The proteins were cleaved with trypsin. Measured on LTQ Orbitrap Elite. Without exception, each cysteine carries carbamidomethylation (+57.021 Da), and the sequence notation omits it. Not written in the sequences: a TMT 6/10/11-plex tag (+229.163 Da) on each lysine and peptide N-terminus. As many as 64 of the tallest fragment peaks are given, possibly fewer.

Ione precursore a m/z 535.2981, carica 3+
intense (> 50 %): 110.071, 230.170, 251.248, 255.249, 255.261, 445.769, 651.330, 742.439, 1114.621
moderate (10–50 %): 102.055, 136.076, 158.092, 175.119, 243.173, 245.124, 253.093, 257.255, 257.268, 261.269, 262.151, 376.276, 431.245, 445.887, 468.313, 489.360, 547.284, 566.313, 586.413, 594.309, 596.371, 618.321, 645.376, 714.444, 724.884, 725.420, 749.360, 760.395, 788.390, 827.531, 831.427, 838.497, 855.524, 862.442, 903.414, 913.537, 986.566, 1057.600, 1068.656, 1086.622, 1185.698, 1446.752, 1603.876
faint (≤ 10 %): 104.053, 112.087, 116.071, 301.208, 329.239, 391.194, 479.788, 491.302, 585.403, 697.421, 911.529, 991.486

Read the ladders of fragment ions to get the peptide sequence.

Precursor neutral mass is 1602.872 Da (m/z 535.2981, charge state 3+).

y fragments, read from the C-terminus, starting with one water and one proton (19.018):
y1 175.119: +156.101 = R
y2 262.151: +87.032 = S
y3 391.194: +129.043 = E
y? 547.284: +156.090 = maybe R, or G + V; order not shown
y? 618.321: +71.037 = A
y? 749.360: +131.039 = M
y? 862.442: +113.082 = L/I
y? 991.486: +129.044 = E
Spacing between the final y ion and MH+: 612.39 = residues not identified by this step

We read the b series from the N-terminus, starting from a proton (1.007):
b1 329.239: +328.232 = V with the terminal +229.16
b? 742.439: +413.200 = residues not identified by this step
b? 855.524: +113.085 = L/I
b? 986.566: +131.042 = M
b? 1057.600: +71.034 = A
b? 1114.621: +57.021 = G

From b 329.239, y 991.486 and the neutral mass: 284.16 = maybe Q + R; order not shown
From b 1114.621, y 391.194 and the neutral mass: 99.07 = V

Sequence with mass gaps: V[284.16 Da]ELMAGVESR. L = Leu or Ile.

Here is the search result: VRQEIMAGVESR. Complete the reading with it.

284.16: RQ, 284.160 by calculation
Calculated mass 1602.871 Da; observed 1602.872 Da.

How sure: very high
Labelled peaks:
1114.621 b8
230.170 cleaved tag
742.439 b4
714.444 a4
262.151 y2
749.360 y7
618.321 y6
725.420 b4-NH3
175.119 y1
986.566 b6
596.371 b3-NH3
1603.876 parent
547.284 y5
855.524 b5
1057.600 b7
862.442 y8
102.055 E immonium
158.092 y1-NH3
827.531 a5
245.124 y2-NH3
1086.622 a8
468.313 b2-NH3
243.173 b2(2+)
838.497 b5-NH3
585.403 a3
329.239 b1
112.087 R-NH3 immonium
991.486 y9
104.053 M immonium
391.194 y3
Looks chimeric with: SNYGHDIPLK, charge 3, m/z 534.64; its peaks: y1 376.276, b2 431.245, y2 489.360, y3 586.413, b3 594.309, b4 651.330, b5 788.390, b6 903.414